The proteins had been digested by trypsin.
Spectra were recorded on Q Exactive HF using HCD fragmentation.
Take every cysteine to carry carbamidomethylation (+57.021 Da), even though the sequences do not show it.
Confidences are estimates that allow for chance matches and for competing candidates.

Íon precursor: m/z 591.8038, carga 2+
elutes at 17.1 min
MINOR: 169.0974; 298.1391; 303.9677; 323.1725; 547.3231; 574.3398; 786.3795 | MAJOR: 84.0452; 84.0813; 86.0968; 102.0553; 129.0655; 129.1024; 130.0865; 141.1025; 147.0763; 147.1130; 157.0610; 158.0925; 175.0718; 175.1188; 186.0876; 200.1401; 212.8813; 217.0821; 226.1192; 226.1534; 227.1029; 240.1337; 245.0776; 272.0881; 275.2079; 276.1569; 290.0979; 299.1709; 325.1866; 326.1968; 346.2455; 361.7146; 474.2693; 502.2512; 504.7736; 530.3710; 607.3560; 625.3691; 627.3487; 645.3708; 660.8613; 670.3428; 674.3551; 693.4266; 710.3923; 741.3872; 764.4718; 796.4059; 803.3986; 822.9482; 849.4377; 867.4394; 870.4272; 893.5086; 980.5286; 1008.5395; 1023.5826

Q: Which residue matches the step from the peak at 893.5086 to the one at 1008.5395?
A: Observed difference: 115.0309. Matching residue: aspartate (D). Residue mass: 115.0269.

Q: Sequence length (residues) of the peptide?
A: 11 amino acid residues.

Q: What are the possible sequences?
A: SSDEAYAIAKK
Reliability: very strong

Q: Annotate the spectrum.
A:
- E-H2O immonium, 84.0452
- K-NH3 immonium, 84.0813
- L/I immonium, 86.0968
- E immonium, 102.0553
- y1-H2O, 129.1024
- y1-NH3, 130.0865
- a2, 147.0763
- y1, 147.1130
- b2-H2O, 157.0610
- b2, 175.0718
- b3-H2O, 272.0881
- y2, 275.2079
- b3, 290.0979
- y3, 346.2455
- y9++, 504.7736
- y5, 530.3710
- y6, 693.4266
- y7, 764.4718
- y8, 893.5086
- y9, 1008.5395

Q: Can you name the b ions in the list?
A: b2 and b3.

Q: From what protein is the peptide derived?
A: Succinate--CoA ligase [ADP-forming] subunit beta, mitochondrial (Sucla2, Q9Z2I9), residues 79 to 89.